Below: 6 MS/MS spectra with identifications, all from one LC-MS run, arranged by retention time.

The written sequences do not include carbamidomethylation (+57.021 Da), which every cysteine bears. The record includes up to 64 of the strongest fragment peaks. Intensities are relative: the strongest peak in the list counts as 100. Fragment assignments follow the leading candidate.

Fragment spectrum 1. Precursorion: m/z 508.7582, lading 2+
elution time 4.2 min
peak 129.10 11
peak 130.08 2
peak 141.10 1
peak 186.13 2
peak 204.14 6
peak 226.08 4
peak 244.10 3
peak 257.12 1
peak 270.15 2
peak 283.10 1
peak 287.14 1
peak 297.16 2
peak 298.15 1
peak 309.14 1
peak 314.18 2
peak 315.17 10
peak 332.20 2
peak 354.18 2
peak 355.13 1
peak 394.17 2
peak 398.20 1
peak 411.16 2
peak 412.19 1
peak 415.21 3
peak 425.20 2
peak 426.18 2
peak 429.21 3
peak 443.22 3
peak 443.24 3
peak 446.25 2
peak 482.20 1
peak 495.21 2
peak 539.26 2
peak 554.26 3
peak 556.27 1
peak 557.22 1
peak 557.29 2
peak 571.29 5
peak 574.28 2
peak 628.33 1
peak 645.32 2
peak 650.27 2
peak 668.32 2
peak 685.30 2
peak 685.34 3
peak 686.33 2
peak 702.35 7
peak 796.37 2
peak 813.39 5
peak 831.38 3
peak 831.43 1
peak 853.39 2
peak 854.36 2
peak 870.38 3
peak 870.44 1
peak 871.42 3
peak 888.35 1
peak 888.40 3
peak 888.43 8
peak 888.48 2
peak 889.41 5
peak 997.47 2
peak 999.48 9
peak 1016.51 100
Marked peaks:
| m/z | ion |
|---|---|
| 204.14 | y2 |
| 332.20 | y3 |
| 645.32 | y6 |
| 702.35 | y7 |
| 831.38 | y8 |
| 888.43 | y9 |
| 186.13 | b2 |
| 315.17 | b3 |
| 443.22 | b5 |
| 571.29 | b6 |
| 813.39 | b8 |
| 129.10 | y1-H2O |
| 314.18 | y3-H2O |
| 429.21 | y4-NH3 |
| 297.16 | b3-H2O |
| 354.18 | b4-H2O |
| 554.26 | b6-NH3 |
| 796.37 | b8-NH3 |
| 853.39 | b9-NH3 |
| 1016.51 | precursor |
Top candidate: KGEGAQNQGK (secure)
Bonds covered: 8 of 9
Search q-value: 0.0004
From protein: Ribosome-binding protein 1 (Rrbp1, Q99PL5)
Species: Mus musculus
Observed mass: 1015.502 Da

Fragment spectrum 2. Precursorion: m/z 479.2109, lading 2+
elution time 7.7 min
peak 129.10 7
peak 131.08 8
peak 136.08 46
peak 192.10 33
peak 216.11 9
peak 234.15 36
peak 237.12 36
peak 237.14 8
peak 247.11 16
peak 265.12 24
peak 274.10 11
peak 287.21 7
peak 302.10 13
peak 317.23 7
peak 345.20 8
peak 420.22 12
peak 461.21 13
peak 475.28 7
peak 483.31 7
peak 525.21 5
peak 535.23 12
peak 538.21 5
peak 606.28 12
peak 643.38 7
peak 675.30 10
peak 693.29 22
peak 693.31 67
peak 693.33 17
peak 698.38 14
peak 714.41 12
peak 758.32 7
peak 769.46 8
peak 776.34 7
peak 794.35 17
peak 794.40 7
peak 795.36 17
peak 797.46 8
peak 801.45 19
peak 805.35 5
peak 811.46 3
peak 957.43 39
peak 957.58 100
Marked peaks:
| m/z | ion |
|---|---|
| 234.15 | y2 |
| 420.22 | y4 |
| 535.23 | y5 |
| 606.28 | y6 |
| 693.31 | y7 |
| 794.35 | y8 |
| 265.12 | b2 |
| 538.21 | b5 |
| 129.10 | y1-H2O |
| 675.30 | y7-H2O |
| 776.34 | y8-H2O |
| 247.11 | b2-H2O |
| 237.12 | a2 |
| 274.10 | internal-SAD |
| 302.10 | internal-DGE |
| 136.08 | Y immonium |
Top candidate: YTSADGESK (secure)
Bonds covered: 6 of 8
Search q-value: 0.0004
From protein: Tenascin-N (Tnn, Q80Z71)
Protein positions: 1005-1013
Species: Mus musculus
Observed mass: 956.407 Da

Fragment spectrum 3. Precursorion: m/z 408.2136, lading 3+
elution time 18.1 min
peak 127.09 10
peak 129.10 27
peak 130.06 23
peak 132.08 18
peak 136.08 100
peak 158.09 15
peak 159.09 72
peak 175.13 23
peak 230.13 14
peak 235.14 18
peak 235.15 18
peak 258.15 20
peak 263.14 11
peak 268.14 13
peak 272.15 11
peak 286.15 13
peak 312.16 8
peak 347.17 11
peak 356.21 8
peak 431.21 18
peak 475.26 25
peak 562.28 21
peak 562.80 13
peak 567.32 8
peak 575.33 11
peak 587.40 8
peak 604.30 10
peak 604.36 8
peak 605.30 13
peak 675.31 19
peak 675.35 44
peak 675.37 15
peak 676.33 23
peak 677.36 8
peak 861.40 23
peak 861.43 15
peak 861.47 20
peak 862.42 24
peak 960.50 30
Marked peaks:
| m/z | ion |
|---|---|
| 347.17 | y3 |
| 475.26 | y4 |
| 604.30 | y5 |
| 675.35 | y6 |
| 861.43 | y7 |
| 431.21 | y7++ |
| 960.50 | y8 |
| 562.28 | y9++ |
| 263.14 | b2 |
| 158.09 | y1-NH3 |
| 136.08 | Y immonium |
| 159.09 | W immonium |
Top candidate: VYVWAEKGDR (secure)
Bonds covered: 7 of 9
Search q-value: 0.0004
From protein: Tenascin-N (Tnn, Q80Z71)
Protein positions: 597-606
Species: Mus musculus
Observed mass: 1221.619 Da

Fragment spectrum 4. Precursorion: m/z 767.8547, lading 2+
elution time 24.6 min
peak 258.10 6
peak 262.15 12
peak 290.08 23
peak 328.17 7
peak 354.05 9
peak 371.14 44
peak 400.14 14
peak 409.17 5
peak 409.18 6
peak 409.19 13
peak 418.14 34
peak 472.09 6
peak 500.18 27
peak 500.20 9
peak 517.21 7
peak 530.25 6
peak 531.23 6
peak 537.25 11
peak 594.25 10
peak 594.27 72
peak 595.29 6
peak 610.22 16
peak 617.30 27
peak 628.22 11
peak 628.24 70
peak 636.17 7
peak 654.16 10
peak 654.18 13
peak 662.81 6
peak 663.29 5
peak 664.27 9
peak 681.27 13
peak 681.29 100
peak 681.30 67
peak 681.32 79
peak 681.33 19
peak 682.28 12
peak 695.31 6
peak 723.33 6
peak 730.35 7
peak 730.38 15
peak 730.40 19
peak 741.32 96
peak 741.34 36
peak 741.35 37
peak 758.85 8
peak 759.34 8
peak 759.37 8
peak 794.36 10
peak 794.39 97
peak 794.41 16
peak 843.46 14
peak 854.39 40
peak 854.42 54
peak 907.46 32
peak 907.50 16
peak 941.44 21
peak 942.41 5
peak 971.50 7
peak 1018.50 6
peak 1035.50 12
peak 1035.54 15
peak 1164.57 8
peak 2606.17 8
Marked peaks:
| m/z | ion |
|---|---|
| 262.15 | y2 |
| 409.18 | y3 |
| 537.25 | y4 |
| 594.27 | y5 |
| 681.30 | y6 |
| 794.39 | y7 |
| 907.46 | y8 |
| 1035.54 | y9 |
| 1164.57 | y10 |
| 662.81 | y11++ |
| 371.14 | b3 |
| 500.18 | b4 |
| 628.24 | b5 |
| 741.32 | b6 |
| 854.39 | b7 |
| 941.44 | b8 |
| 617.30 | y6-CH4SO |
| 663.29 | y6-H2O |
| 664.27 | y6-NH3 |
| 730.38 | y7-CH4SO |
| 1018.50 | y9-NH3 |
| 610.22 | b5-H2O |
| 758.85 | precursor-H2O++ |
| 759.34 | precursor-NH3++ |
| 290.08 | internal-CE |
| 418.14 | internal-CEQ |
| 517.21 | internal-VCEQ |
Top candidate: (-17.03)-QVCEQLISGQM(+15.99)SR (secure)
Bonds covered: 10 of 12
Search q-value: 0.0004
From protein: Collagen alpha-1(XII) chain (Col12a1, Q60847)
Protein positions: 2912-2924
Species: Mus musculus
Observed mass: 1533.695 Da

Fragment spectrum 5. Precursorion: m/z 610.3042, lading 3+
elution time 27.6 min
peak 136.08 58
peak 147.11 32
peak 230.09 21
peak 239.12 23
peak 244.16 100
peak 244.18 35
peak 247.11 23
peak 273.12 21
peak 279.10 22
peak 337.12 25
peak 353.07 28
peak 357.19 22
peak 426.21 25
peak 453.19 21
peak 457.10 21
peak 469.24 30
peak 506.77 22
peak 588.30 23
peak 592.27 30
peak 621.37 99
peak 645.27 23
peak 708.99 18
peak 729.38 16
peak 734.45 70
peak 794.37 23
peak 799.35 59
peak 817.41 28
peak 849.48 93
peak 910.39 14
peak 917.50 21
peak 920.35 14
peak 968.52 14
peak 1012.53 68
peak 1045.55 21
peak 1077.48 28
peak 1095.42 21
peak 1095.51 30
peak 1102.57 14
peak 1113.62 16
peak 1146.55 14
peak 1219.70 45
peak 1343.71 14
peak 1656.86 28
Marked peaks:
| m/z | ion |
|---|---|
| 147.11 | y1 |
| 244.16 | y2 |
| 621.37 | y5 |
| 734.45 | y6 |
| 849.48 | y7 |
| 1012.53 | y8 |
| 506.77 | y8++ |
| 273.12 | b3 |
| 799.35 | b8-H2O |
| 136.08 | Y immonium |
Top candidate: ASNLENSTYDLYTIPK (probable)
Bonds covered: 7 of 15
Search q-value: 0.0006
From protein: Coatomer subunit alpha (Copa, Q8CIE6)
Protein positions: 383-398
Species: Mus musculus
Observed mass: 1827.891 Da

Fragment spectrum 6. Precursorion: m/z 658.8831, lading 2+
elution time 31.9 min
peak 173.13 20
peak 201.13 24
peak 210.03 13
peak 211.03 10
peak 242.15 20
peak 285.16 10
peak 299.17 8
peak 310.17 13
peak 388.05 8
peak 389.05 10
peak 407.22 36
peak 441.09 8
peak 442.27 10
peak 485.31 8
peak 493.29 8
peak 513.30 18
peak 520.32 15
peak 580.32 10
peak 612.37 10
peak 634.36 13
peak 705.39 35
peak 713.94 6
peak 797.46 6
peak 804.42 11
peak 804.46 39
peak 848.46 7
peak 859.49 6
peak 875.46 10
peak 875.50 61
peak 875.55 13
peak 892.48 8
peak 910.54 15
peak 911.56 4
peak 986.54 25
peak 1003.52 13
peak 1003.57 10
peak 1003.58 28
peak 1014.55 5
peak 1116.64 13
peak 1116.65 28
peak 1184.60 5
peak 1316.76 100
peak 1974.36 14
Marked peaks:
| m/z | ion |
|---|---|
| 310.17 | y2 |
| 407.22 | y3 |
| 520.32 | y4 |
| 634.36 | y5 |
| 705.39 | y6 |
| 804.46 | y7 |
| 875.50 | y8 |
| 1003.57 | y9 |
| 1116.65 | y10 |
| 442.27 | b4 |
| 513.30 | b5 |
| 612.37 | b6 |
| 797.46 | b8 |
| 910.54 | b9 |
| 986.54 | y9-NH3 |
| 173.13 | a2 |
| 485.31 | a5 |
| 1316.76 | precursor |
| 242.15 | internal-LQ |
| 299.17 | internal-QAV |
Top candidate: SLLQAVANLPYK (secure)
Bonds covered: 9 of 11
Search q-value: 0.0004
From protein: Collagen alpha-1(XII) chain (Col12a1, Q60847)
Protein positions: 1261-1272
Species: Mus musculus
Observed mass: 1315.752 Da

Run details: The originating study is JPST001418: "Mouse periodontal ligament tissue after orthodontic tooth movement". Species: Mus musculus. The study profiles the extracellular matrix proteome of mouse molar periodontal ligament and how it changes under mechanical loading. Orthodontic tooth movement was induced with a coil spring for 14 days, the contralateral molar served as control, and the mesial (compression) and distal (tension) sides of the ligament were laser-microdissected and analysed separately. PFA-fixed, EDTA-decalcified cryosections, laser microdissection; SDS extraction, in-gel trypsin digestion; nanoLC C18 40-min gradient on TripleTOF 5600+, data-dependent acquisition, triplicate injections; Mascot search, spectral counting. The sample: strain: C57BL/6J; material: periodontal ligament, distal side (tension); treatment: none (contralateral control molar); time: 14 days. Digestion of the proteins employed trypsin. The instrument was TripleTOF 5600.